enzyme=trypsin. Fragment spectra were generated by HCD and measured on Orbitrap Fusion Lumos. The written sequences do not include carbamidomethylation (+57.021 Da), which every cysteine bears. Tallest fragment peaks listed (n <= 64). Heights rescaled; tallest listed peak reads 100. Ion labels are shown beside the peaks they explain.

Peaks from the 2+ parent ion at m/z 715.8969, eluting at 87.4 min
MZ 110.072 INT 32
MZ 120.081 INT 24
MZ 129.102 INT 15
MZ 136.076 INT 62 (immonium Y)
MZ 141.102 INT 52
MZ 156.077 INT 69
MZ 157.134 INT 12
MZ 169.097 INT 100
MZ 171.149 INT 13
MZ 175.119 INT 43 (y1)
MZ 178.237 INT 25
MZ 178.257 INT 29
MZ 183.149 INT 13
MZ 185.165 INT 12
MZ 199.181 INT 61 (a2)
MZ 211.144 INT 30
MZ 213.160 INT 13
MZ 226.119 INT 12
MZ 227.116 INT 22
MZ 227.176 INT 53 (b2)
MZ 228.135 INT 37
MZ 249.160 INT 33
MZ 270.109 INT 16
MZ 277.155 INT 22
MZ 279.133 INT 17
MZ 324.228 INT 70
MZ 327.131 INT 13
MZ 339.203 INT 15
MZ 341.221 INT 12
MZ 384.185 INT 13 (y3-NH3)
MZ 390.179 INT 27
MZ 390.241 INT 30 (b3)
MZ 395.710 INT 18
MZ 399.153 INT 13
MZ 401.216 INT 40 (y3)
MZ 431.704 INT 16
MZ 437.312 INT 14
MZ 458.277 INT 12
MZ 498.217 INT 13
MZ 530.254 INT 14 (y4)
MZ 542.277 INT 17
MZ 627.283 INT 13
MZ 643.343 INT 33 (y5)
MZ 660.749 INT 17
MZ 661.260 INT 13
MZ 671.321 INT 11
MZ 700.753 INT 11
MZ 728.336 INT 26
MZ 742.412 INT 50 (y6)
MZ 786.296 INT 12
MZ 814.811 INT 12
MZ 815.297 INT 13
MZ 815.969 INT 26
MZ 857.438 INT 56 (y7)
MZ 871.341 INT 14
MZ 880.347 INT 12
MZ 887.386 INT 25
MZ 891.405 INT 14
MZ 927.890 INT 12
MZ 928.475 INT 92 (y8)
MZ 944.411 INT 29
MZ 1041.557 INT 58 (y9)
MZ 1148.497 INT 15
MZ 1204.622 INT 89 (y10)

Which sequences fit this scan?
* IIYLADVIEPER (confident, 99%)